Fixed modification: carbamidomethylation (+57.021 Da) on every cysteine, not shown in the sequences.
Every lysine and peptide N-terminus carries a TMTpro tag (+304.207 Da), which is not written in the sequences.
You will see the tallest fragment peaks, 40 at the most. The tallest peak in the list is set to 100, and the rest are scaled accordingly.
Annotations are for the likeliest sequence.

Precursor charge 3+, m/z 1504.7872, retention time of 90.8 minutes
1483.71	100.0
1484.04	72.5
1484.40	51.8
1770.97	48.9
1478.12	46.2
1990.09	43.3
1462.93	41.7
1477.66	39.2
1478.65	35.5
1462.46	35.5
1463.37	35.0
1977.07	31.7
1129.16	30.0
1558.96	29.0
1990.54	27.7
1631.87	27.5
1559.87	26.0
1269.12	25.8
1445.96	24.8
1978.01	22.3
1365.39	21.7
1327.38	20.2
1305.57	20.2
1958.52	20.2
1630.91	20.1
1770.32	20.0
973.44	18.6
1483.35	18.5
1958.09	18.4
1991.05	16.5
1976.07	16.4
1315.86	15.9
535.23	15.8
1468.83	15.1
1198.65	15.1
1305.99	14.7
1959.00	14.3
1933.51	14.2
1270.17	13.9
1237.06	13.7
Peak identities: none made
Suggested sequence: no confident match
Precursor neutral mass: 4511.340 Da

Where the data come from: The sample derives from Macaca mulatta. Adult male rhesus macaques consumed daily THC edibles with stepwise dose increases, then stopped THC; each animal served as its own control. Seminal fluid was sampled before THC, at moderate and heavy THC doses, and after discontinuation, and compared by TMT quantitative proteomics. Experimental condition: run type: fraction series; material: seminal fluid; mixed conditions: pre-THC, moderate THC, heavy THC and post-discontinuation samples plus pooled reference. Enzyme: trypsin. Instrument = Orbitrap Fusion. Fragment m/z values are accurate only to about 0.5.